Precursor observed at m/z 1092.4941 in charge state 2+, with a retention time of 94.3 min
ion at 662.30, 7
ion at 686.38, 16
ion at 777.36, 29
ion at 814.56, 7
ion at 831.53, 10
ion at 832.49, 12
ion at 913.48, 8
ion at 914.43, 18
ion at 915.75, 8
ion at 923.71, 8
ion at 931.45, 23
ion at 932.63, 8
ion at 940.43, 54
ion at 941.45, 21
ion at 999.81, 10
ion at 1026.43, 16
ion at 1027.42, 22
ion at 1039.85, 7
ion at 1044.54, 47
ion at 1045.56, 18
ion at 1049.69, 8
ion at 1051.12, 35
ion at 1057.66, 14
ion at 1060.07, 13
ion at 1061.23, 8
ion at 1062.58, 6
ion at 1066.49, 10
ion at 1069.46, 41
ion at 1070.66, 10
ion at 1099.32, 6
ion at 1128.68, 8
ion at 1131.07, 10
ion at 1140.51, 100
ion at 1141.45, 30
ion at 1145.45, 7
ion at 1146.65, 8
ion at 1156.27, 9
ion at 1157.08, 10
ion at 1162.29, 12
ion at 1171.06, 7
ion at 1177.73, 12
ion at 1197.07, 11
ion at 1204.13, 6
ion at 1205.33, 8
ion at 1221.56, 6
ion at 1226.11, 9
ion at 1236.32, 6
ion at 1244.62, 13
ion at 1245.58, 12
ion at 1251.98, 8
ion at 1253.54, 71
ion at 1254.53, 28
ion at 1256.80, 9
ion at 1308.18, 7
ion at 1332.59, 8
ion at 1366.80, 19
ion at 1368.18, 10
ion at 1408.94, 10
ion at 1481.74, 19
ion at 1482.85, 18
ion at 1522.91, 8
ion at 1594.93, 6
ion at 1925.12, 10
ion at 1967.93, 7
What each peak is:
m/z 662.30: y5
m/z 777.36: y6 +D
m/z 940.43: y7 +Y
m/z 1069.46: y8 +E
m/z 1140.51: y9 +A
m/z 1253.54: y10 +I
m/z 1366.80: y11 +I
m/z 1481.74: y12 +D
m/z 1594.93: y13 +L
m/z 931.45: b8
m/z 1044.54: b9 +I
m/z 1244.62: b11 +AE
m/z 686.38: b6-NH3
m/z 913.48: b8-H2O
m/z 914.43: b8-NH3
m/z 1026.43: b9-H2O
m/z 1027.42: b9-NH3
m/z 932.63: b8 isotope
m/z 941.45: y7 isotope
m/z 1045.56: b9 isotope
m/z 1141.45: y9 isotope
m/z 1245.58: b11 isotope
m/z 1254.53: y10 isotope
m/z 1482.85: y12 isotope
First choice: VC[Carbamidomethyl]DNTLDIIAEYDEEWAK
Certainty: 0.99
Competing matches: n/a
Modified residues: carbamidomethylation on C2
Calculated mass: 2182.9729 Da
Explained intensity: 63%
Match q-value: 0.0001
Protein match: Kinesin-associated protein 3 (KIFAP3, Q92845)
Protein positions: 652-669
Neutral mass: 2182.974 Da
Order not shown by the fragments: V1-T5, E14-K18

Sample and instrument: Organism: Homo sapiens. Sample conditions: strain: 38HK (HPV38 E6/E7-transformed keratinocytes); material: nuclear protein extract; extract: tandem affinity purification (IgG then calmodulin). Protein cleavage by trypsin. These are CID spectra acquired on LTQ Orbitrap Elite. Fragment tolerance: 0.5 m/z.